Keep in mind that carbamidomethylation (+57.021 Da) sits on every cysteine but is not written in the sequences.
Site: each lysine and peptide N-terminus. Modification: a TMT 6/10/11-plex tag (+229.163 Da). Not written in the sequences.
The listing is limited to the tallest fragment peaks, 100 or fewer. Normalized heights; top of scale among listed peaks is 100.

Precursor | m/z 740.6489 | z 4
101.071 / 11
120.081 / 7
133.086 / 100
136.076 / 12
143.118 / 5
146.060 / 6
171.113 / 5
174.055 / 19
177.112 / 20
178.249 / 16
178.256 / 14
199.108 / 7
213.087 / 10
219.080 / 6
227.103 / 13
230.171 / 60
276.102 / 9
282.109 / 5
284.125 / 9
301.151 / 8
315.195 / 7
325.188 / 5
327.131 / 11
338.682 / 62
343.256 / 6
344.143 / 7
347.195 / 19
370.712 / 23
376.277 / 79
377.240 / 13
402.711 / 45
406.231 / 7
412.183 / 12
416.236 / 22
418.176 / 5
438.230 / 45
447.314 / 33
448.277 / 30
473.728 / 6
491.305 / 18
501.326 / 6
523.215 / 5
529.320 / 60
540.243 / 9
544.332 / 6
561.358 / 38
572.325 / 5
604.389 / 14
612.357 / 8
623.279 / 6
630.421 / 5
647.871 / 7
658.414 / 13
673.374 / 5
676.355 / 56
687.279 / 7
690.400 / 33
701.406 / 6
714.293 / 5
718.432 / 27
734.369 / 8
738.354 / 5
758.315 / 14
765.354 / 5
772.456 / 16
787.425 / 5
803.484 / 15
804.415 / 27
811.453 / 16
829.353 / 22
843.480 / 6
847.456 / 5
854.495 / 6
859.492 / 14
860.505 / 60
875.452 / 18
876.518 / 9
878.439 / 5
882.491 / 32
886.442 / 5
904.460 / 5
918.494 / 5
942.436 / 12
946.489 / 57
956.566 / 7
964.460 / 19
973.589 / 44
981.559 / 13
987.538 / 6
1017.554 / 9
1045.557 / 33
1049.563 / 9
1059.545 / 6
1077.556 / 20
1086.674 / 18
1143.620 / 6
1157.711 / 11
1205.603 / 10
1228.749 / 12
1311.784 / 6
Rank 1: GELM(+15.99)QAAVPEGQGAM(+15.99)AAILGLENAK, 99%
Matched intensity: 49%; Bond coverage: 17 of 24; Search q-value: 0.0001; Source protein: Malonyl CoA-acyl carrier protein transacylase (Dhaf_3818, B8FRS4); Taxon: Desulfitobacterium hafniense; Order not shown by the fragments: G1-E2, P9-M15
Fragment assignments: 376.277 [y1+ +K]; 447.314 [y2+ +A]; 561.358 [y3+ +N]; 690.400 [y4+ +E]; 803.484 [y5+ +L]; 860.505 [y6+ +G]; 973.589 [y7+ +L]; 1086.674 [y8+ +I]; 1157.711 [y9+ +A]; 1228.749 [y10+ +A]; 416.236 [b2+ +GE]; 529.320 [b3+ +L]; 676.355 [b4+ +M(+15.99)]; 804.415 [b5+ +Q]; 875.452 [b6+ +A]; 946.489 [b7+ +A]; 1045.557 [b8+ +V]; 544.332 [y3-NH3+]; 673.374 [y4-NH3+]; 843.480 [y6-NH3+]; 956.566 [y7-NH3+]; 1311.784 [y11-CH4SO+]; 612.357 [b4-CH4SO+]; 811.453 [b6-CH4SO+]; 882.491 [b7-CH4SO+]; 981.559 [b8-CH4SO+]; 501.326 [a3+]; 847.456 [a6+]; 918.494 [a7+]; 276.102 [int. GAM(+15.99)]; 284.125 [int. PEG]; 412.183 [int. PEGQ]; 418.176 [int. M(+15.99)QAA]; 540.243 [int. PEGQGA]; 101.071 [imm(Q)]; 230.171 [intact tag]

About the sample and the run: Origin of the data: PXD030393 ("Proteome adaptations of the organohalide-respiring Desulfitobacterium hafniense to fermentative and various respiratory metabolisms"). This sample is of Desulfitobacterium hafniense DCB-2 origin. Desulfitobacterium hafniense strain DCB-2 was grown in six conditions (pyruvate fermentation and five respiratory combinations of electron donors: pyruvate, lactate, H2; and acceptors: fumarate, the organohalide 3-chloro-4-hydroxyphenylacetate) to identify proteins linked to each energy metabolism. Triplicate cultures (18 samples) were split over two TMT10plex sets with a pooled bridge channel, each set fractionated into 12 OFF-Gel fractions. Sample details: strain: DCB-2; material: cells; extract: OFF-Gel peptide fraction; fraction: 01. The sample was digested using trypsin. Instrument = Orbitrap Fusion Lumos; fragmentation = HCD.